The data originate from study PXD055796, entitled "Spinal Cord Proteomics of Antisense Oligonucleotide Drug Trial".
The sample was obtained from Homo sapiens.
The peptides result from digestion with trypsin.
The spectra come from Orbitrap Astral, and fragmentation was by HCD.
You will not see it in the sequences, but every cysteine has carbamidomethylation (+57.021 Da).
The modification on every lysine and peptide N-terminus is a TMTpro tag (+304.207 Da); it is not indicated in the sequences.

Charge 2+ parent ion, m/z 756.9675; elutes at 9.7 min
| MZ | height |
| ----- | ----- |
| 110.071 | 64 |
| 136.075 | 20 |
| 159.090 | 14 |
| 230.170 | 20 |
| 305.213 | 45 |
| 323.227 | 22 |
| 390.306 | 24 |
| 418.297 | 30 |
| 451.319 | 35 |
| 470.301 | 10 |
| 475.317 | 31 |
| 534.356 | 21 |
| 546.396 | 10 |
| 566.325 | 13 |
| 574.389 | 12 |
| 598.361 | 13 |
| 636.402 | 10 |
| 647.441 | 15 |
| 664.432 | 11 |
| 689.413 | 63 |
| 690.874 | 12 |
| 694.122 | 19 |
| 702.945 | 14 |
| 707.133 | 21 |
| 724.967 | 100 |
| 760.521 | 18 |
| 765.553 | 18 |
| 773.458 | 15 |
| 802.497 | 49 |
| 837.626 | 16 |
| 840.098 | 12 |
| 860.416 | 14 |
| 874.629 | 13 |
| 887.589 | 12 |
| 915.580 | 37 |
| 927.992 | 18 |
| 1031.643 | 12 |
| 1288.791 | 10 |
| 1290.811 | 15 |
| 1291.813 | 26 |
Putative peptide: IGVDLIM(ox)K (0.99)
Mods: oxidation on M7 | Precursor error: -2.5 ppm | Share of listed intensity explained: 56% | Cleavages seen: 7 of 7 | Residues the ladder does not order: none
Annotation: y1 451.319, y2 598.361, b1 418.297, b2 475.317, b3 574.389, b4 689.413, b5 802.497, b6 915.580, y2-CH4SO 534.356, y3-CH4SO 647.441, y4-CH4SO 760.521, y7-CH4SO 1031.643, a1 390.306, a3 546.396, a6 887.589, precursor-CH4SO^2+ 724.967, tag ion 305.213